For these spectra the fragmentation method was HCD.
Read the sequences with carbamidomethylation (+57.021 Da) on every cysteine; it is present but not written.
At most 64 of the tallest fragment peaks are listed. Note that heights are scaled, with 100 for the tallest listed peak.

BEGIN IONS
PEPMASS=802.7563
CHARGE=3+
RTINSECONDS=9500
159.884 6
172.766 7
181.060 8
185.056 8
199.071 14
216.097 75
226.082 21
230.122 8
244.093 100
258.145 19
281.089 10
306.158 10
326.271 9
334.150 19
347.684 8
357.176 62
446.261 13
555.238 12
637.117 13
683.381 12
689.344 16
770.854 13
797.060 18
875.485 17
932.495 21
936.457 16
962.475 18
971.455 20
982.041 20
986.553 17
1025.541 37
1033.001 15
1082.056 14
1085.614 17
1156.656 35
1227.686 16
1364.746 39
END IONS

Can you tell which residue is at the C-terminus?
K = lysine.

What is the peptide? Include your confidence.
NELSVDEAALHAAVIAINEAVEK (prob. 0.99)

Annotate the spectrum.
216.097: a2, 226.082: b2-H2O, 244.093: b2, 258.145: y2-H2O, 357.176: b3, 446.261: y4, 689.344: y6, 932.495: y18++, 982.041: y19++, 986.553: y9, 1025.541: y20++, 1085.614: y10, 1156.656: y11, 1227.686: y12, 1364.746: y13

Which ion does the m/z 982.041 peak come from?
What appears at m/z 982.041 is y19++, namely the last 19 residues (VDEAALHAAVIAINEAVEK), charge 2+.